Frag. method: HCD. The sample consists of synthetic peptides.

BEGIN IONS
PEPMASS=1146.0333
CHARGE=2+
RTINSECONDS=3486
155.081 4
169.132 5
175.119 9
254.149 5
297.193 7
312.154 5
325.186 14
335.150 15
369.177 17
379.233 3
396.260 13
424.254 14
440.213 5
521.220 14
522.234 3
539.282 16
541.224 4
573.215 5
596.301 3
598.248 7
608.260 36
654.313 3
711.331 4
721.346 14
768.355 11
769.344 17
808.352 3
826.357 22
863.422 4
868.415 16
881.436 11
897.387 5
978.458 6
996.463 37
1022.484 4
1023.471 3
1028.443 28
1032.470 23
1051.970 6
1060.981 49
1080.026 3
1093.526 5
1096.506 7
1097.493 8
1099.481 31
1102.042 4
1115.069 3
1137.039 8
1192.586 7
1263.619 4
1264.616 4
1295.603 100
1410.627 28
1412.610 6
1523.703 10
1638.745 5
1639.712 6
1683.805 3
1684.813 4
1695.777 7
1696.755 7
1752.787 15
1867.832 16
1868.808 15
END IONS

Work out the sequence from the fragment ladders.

In neutral form, the 2+ precursor at m/z 1146.0333 has a mass of 2290.052 Da.

For the y series, read from the C-terminus and start from water plus a proton (19.018):
y1 175.119: +156.101 = R
y2 335.150: +160.031 = C(+57.02)
y4 608.260: +273.110 = maybe C(+57.02) + L/I, or S + W; order not shown
y5 721.346: +113.086 = L/I
y6 868.415: +147.069 = F
y7 1028.443: +160.028 = C(+57.02)
y8 1099.481: +71.038 = A
y10 1295.603: +196.122 = maybe P + V; order not shown
y11 1410.627: +115.024 = D
y12 1523.703: +113.076 = L/I
y13 1638.745: +115.042 = D
y14 1695.777: +57.032 = G
y15 1752.787: +57.010 = G
Between the last y ion and the whole peptide (MH+): 538.27 = a gap, not read here

b ladder from the N-terminus, baseline proton = 1.007:
b(n) 325.186: +324.179 = a gap, not read here
b(n) 424.254: +99.068 = V
b(n) 539.282: +115.028 = D
b(n) 596.301: +57.019 = G
b(n) 768.355: +172.054 = maybe D + G; order not shown
b(n) 881.436: +113.081 = L/I
b(n) 996.463: +115.027 = D
b(n) 1093.526: +97.063 = P
b(n) 1192.586: +99.060 = V
b(n) 1263.619: +71.033 = A
b(n) 1683.805: +420.186 = a gap, not read here

These steps get as far as <gap 324.179>VDGGDLDPVAC[+57.0215]FL<gap 273.110>C[+57.0215]R, leaving the gaps open. Mass does not tell L from I, so L stands for either.

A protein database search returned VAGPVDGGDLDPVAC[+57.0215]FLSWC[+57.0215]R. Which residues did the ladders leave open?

VAGP accounts for the 324.179 gap (calc. 324.180).
SW accounts for the 273.110 gap (calc. 273.111).
Calculated mass 2290.051 Da; observed 2290.052 Da.

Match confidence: secure
Fragment ions:
| m/z | ion |
|---|---|
| 175.119 | y1 +R |
| 335.150 | y2 +C[+57.0215] |
| 608.260 | y4 +SW |
| 721.346 | y5 +L |
| 868.415 | y6 +F |
| 1028.443 | y7 +C[+57.0215] |
| 1099.481 | y8 +A |
| 1295.603 | y10 +PV |
| 1410.627 | y11 +D |
| 1523.703 | y12 +L |
| 1638.745 | y13 +D |
| 1695.777 | y14 +G |
| 1752.787 | y15 +G |
| 1032.470 | y18(2+) +PVD |
| 1060.981 | y19(2+) +G |
| 1096.506 | y20(2+) +A |
| 325.186 | b4 |
| 424.254 | b5 +V |
| 539.282 | b6 +D |
| 596.301 | b7 +G |
| 768.355 | b9 +GD |
| 881.436 | b10 +L |
| 996.463 | b11 +D |
| 1093.526 | b12 +P |
| 1192.586 | b13 +V |
| 1263.619 | b14 +A |
| 1683.805 | b17 +C[+57.0215]FL |
| 1023.471 | y18-18(2+) |
| 1051.970 | y19-18(2+) |
| 863.422 | b10-18 |
| 978.458 | b11-18 |
| 297.193 | a4 |
| 396.260 | a5 |
| 1137.039 | p-18(2+) |
| 155.081 | internal-GP |
| 254.149 | internal-GPV |
| 312.154 | internal-PVD |
| 369.177 | internal-GPVD |
| 541.224 | internal-PVDGGD |
| 1264.616 | b14 M+1 |
| 1684.813 | b17 M+1 |